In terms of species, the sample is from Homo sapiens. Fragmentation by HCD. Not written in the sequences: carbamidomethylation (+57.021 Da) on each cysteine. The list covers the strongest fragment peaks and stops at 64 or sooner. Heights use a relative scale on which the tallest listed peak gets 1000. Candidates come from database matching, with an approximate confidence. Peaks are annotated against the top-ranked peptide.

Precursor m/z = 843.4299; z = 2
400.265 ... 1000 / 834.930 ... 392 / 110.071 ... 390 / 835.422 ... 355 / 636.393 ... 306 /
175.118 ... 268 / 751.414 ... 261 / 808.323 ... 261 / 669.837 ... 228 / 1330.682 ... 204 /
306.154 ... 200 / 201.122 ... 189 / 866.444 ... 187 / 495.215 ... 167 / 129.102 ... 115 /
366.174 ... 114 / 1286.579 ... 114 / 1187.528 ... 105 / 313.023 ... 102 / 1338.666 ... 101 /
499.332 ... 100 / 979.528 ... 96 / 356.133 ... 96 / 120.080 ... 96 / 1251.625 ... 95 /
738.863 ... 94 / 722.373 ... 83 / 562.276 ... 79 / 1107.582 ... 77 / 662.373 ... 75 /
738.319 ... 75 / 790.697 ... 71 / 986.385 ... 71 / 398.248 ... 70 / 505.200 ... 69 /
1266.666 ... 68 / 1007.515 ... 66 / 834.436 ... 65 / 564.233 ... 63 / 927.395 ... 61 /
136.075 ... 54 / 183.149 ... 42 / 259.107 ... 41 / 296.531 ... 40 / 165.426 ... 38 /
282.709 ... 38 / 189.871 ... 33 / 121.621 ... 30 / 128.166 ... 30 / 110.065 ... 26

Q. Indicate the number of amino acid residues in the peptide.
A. A total of 15 residues.

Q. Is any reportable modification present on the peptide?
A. No modification to report.

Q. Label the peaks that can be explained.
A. y1 +R (175.118) | y3 +PK (400.265) | y4 +V (499.332) | y5 +H (636.393) | y6 +D (751.414) | y7 +D (866.444) | y8 +I (979.528) | y9 +Q (1107.582) | y11 +GS (1251.625) | y12 +S (1338.666) | y12²⁺ (669.837) | b11 (1187.528) | b12 +V (1286.579) | precursor-H2O²⁺ (834.436) | int(SL) (201.122) | immonium H (110.071) | immonium F (120.080)

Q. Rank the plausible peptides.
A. FSLSGSQIDDHVPKR
Match probability: 99%